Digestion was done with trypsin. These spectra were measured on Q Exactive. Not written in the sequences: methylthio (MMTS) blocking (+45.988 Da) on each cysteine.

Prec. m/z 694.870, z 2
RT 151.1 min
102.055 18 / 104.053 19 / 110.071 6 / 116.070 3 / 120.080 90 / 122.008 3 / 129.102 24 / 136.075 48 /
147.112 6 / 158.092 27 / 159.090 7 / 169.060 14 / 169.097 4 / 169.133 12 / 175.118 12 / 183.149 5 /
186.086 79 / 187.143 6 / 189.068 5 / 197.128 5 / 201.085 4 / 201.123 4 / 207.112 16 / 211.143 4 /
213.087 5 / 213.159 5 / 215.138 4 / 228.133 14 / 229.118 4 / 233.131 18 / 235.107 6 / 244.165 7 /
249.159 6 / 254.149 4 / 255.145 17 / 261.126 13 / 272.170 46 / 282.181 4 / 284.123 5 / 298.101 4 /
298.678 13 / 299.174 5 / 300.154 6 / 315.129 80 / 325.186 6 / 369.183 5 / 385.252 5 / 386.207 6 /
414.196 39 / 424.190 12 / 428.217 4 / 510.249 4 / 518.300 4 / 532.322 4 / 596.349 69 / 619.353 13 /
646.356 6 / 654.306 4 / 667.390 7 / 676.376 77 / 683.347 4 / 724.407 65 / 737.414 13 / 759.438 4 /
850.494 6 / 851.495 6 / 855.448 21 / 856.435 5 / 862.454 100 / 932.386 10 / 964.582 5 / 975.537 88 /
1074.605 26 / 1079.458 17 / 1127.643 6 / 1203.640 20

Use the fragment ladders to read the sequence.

A precursor at m/z 694.870 with charge 2+ means a neutral mass of 1387.725 Da.

y series, C-terminal end first, starting from the mass of water plus a proton (19.018):
y1 175.118: +156.100 = R
y2 272.170: +97.052 = P
y3 385.252: +113.082 = L/I
y4 532.322: +147.070 = F
y5 619.353: +87.031 = S
y6 676.376: +57.023 = G
y7 862.454: +186.078 = W
y8 975.537: +113.083 = L/I
y9 1074.605: +99.068 = V
y10 1203.640: +129.035 = E
Beyond the last y ion, up to the whole peptide (MH+): 185.09 = possibly A + N, or G + Q

b ladder, starting at 1.007 for a proton, read from the N-terminus:
b2 186.086: +185.079 = possibly A + N, or G + Q
b3 315.129: +129.043 = E
b4 414.196: +99.067 = V

These steps get as far as (185.079 Da)EVLWGSFLPR, leaving the gaps open. Each L may be isoleucine.

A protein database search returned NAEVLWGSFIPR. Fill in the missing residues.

NA weighs 185.080, for the gap of 185.079.
Its calculated mass is 1387.725 Da, and the precursor gives 1387.725.

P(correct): 0.99
Assignments: 862.45 [y7], 120.08 [imm. F], 975.54 [y8], 315.13 [b3], 186.09 [b2], 676.38 [y6], 272.17 [y2], 414.20 [b4], 158.09 [a2], 1074.61 [y9], 1203.64 [y10], 102.06 [imm. E], 255.15 [y2-NH3], 207.11 [int. SF-CO], 169.06 [b2-NH3], 619.35 [y5], 175.12 [y1], 159.09 [imm. W], 235.11 [int. SF], 300.15 [int. AEV], 213.16 [int. VL], 385.25 [y3], 183.15 [int. IP-CO], 211.14 [int. IP], 298.10 [b3-NH3], 201.12 [int. EV-CO], 532.32 [y4], 229.12 [int. EV], 510.25 [b5-NH3], 201.09 [int. AE]